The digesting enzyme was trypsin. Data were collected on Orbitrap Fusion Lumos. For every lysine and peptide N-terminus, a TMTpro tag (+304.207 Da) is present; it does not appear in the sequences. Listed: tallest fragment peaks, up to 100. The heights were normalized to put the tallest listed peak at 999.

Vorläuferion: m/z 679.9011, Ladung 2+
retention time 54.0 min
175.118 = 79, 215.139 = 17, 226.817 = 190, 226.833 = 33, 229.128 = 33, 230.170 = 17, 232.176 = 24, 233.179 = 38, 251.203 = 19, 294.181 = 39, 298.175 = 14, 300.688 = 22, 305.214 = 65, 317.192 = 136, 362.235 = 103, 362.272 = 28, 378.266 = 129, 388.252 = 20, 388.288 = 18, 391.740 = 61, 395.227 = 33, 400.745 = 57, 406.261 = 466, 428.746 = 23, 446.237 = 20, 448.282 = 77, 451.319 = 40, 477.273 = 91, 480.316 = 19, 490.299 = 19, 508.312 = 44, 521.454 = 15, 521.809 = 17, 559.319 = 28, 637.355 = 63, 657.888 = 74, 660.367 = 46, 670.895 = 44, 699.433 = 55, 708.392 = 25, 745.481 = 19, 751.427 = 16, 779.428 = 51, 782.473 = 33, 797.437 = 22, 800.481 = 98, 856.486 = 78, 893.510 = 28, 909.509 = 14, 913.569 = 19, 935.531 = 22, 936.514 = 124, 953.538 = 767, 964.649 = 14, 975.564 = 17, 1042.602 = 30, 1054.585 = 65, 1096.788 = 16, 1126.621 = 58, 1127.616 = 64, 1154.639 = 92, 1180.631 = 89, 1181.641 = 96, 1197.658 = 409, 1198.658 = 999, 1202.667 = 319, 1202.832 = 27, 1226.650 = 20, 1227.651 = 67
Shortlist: {"TPPVTLEAAR": "confident"}
Molecular formula: C54[13C]7H104N14[15N]2O18 | Calculated mass: 1357.7890 Da | Explained intensity: 43% | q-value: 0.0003
Identified fragments:
- y1 +R, 175.118
- y3 +AA, 317.192
- y4 +E, 446.237
- y5 +L, 559.319
- y6 +T, 660.367
- y8 +PV, 856.486
- y8²⁺, 428.746
- y9 +P, 953.538
- y9²⁺, 477.273
- b1 +T, 406.261
- b4 +PPV, 699.433
- b5 +T, 800.481
- b6 +L, 913.569
- b7 +E, 1042.602
- y2-NH3, 229.128
- y9-H2O, 935.531
- y9-NH3, 936.514
- b5-H2O, 782.473
- a1, 378.266
- precursor-H2O²⁺, 670.895
- int PPV, 294.181
- int PVT, 298.175
- int PPVT, 395.227
- int PPVTL, 508.312
- int PPVTLE, 637.355
- intact tag, 305.214